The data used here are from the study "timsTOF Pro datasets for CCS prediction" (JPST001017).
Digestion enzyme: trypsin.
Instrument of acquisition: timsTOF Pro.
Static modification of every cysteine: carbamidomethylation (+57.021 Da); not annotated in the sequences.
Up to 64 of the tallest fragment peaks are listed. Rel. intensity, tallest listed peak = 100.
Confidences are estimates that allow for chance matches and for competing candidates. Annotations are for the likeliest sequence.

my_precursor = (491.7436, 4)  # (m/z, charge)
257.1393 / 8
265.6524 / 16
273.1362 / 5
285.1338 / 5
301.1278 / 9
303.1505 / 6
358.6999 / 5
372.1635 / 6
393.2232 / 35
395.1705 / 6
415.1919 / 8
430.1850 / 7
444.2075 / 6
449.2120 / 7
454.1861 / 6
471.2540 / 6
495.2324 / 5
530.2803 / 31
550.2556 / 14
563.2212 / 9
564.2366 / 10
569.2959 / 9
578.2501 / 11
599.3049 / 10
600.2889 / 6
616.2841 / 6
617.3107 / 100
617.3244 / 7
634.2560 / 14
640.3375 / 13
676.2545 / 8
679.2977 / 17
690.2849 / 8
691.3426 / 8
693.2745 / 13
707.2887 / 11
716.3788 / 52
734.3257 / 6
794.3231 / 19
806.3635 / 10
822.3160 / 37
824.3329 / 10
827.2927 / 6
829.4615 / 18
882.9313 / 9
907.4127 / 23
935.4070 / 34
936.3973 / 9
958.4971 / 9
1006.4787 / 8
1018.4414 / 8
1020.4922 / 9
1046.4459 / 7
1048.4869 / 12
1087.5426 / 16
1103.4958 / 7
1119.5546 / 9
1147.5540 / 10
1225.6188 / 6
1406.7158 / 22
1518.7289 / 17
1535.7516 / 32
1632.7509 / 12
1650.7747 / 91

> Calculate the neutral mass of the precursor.
From (m/z − 1.00728) × 4 we get 1962.945 Da.

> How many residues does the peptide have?
Number of residues: 16.

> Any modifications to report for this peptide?
The answer is no.

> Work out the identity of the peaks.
{"y3 +FAR": 393.2232, "y4 +H": 530.2803, "y5 +S": 617.3107, "y6 +V": 716.3788, "y7 +L": 829.4615, "y8 +E": 958.4971, "y9 +E": 1087.5426, "y11 +YR": 1406.7158, "y12 +E": 1535.7516, "y13 +D": 1650.7747, "y5-H2O": 599.3049, "y5-NH3": 600.2889, "y12-NH3": 1518.7289, "y13-H2O": 1632.7509, "int. HF-CO": 257.1393, "int. HF": 285.1338, "int. SHF": 372.1635, "int. REE": 415.1919, "int. EYR": 449.2120, "int. DEYR": 564.2366, "int. EYRE": 578.2501}

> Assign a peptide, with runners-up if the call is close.
* AELDEYREELVSHFAR (0.99)

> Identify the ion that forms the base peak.
The annotation at m/z 617.3107 is y5, which stands for the last 5 residues (SHFAR), charge 1+.

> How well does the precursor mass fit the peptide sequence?
The error is +0.9 ppm relative to the theoretical m/z of 491.7432.